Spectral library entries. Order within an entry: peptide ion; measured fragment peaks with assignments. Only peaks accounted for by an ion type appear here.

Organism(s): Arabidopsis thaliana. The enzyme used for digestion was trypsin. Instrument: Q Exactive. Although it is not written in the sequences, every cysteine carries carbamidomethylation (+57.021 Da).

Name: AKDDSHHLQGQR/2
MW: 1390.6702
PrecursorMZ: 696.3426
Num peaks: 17
110.072 50 imm H
175.119 27 y1
360.198 21 y3
369.704 8 y6 2+
438.238 4 y7 2+
452.718 8 b8 2+
455.154 4 int(DDSH)
488.257 49 y4
596.779 20 y10 2+
601.343 81 y5
626.286 25 a6
654.296 8 b6
721.377 5 y6-NH3
738.401 100 y6
875.462 27 y7
962.479 29 y8
1192.537 10 y10
Match confidence: 98%